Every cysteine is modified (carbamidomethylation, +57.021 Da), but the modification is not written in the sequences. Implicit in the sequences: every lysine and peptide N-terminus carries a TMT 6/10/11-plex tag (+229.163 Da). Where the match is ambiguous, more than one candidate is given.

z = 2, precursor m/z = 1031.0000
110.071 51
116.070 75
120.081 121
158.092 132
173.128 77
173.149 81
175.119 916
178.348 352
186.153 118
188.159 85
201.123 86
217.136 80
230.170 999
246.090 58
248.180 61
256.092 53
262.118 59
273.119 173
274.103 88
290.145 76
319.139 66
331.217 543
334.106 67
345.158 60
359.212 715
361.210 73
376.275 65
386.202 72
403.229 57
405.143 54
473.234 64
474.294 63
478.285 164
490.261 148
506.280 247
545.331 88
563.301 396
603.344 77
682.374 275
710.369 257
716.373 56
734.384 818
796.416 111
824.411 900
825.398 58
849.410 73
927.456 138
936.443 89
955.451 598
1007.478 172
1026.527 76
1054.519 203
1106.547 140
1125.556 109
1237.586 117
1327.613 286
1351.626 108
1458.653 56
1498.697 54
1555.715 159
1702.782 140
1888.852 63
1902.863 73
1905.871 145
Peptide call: EFGFNMVASDMISLDR
ID confidence: 0.99
Molecular formula: C87[13C]4H142N21[15N]O28S2; Theoretical neutral mass: 2059.9910 Da; Bonds covered: 15 of 15; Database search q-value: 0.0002
Assigned peaks:
110.071 51 unassigned
116.070 75 unassigned
120.081 121 F immonium
158.092 132 y1-NH3
173.128 77 int IS-CO
173.149 81 unassigned
175.119 916 y1
178.348 352 unassigned
186.153 118 unassigned
188.159 85 unassigned
201.123 86 int IS
217.136 80 unassigned
230.170 999 intact tag
246.090 58 int NM
248.180 61 unassigned
256.092 53 int ASD-H2O
262.118 59 int FN
273.119 173 y2-NH3
274.103 88 int ASD
290.145 76 y2
319.139 66 int GFN
331.217 543 a1
334.106 67 int SDM
345.158 60 int NMV
359.212 715 b1
361.210 73 unassigned
376.275 65 unassigned
386.202 72 y3-NH3
403.229 57 y3
405.143 54 int ASDM
473.234 64 y4-NH3
474.294 63 unassigned
478.285 164 a2
490.261 148 y4
506.280 247 b2
545.331 88 unassigned
563.301 396 b3
603.344 77 y5
682.374 275 a4
710.369 257 b4
716.373 56 y6-H2O
734.384 818 y6
796.416 111 a5
824.411 900 b5
825.398 58 unassigned
849.410 73 y7
927.456 138 a6
936.443 89 y8
955.451 598 b6
1007.478 172 y9
1026.527 76 a7
1054.519 203 b7
1106.547 140 y10
1125.556 109 b8
1237.586 117 y11
1327.613 286 b10
1351.626 108 y12
1458.653 56 b11
1498.697 54 y13
1555.715 159 y14
1702.782 140 y15
1888.852 63 unassigned
1902.863 73 unassigned
1905.871 145 unassigned

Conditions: Organisms in this study: Homo sapiens and Mus musculus. Sample details: material: patient-derived xenograft tumor; clinical group: ER-positive breast cancer; fraction: 05. The protease used was trypsin. For these measurements the instrument was LTQ Orbitrap and fragmentation was done by HCD.